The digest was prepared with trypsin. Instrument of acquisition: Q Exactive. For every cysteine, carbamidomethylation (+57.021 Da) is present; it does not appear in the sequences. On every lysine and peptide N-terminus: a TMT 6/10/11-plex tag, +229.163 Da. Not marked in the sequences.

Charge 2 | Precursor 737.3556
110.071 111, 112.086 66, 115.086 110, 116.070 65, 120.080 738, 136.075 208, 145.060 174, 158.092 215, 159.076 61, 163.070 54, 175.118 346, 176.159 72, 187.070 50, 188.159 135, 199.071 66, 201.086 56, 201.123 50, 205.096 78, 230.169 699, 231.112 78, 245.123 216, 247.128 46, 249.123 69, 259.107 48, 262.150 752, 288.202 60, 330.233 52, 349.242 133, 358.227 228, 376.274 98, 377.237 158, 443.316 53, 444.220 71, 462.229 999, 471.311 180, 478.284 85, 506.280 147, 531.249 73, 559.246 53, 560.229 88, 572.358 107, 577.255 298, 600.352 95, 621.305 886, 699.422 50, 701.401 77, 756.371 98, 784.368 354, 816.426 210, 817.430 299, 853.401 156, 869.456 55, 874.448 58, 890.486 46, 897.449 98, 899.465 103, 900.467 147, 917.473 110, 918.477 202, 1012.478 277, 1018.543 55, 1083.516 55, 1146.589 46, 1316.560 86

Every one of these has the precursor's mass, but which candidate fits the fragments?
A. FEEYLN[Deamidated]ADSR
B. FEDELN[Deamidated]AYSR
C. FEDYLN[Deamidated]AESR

Answer: C
Matched b and y ion counts: 4 for A, 6 for B and 12 for C.

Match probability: 99%
Identified fragments:
- imm R-NH3, 112.086
- imm F, 120.080
- imm Y, 136.075
- y1-NH3+, 158.092
- N[Deamidated]A-CO internal, 159.076
- y1+, 175.118
- N[Deamidated]A internal, 187.070
- AE internal, 201.086
- tag ion, 230.169
- y2-NH3+, 245.123
- y2+, 262.150
- a1+, 349.242
- b1+, 377.237
- y4-H2O+, 444.220
- y4+, 462.229
- a2+, 478.284
- b2+, 506.280
- y5-H2O+, 559.246
- y5-NH3+, 560.229
- y5+, 577.255
- b3+, 621.305
- a4+, 756.371
- b4+, 784.368
- y7+, 853.401
- a5+, 869.456
- b5+, 897.449
- b6+, 1012.478
- b7+, 1083.516